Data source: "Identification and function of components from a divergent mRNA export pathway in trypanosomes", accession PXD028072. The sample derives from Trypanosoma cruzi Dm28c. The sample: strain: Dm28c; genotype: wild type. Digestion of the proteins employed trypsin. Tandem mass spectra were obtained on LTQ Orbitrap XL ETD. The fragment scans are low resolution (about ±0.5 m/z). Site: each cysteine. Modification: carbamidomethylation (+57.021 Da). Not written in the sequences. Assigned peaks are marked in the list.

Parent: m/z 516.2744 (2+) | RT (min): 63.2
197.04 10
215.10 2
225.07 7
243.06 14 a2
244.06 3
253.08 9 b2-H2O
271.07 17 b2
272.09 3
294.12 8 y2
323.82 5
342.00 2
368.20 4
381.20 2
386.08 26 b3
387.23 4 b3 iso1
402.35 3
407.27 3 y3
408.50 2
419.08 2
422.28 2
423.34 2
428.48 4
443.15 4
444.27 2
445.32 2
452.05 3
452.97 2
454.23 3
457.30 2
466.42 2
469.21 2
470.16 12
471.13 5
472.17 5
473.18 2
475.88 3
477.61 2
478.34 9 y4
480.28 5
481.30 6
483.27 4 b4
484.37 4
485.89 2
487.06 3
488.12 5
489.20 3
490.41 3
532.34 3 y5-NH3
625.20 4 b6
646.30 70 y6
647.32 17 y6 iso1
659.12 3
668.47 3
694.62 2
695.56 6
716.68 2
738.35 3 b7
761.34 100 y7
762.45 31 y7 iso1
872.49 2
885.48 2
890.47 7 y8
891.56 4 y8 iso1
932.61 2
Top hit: [Acetyl]-VEDPAALFK (favoured)
Neutral mass: 1030.534 Da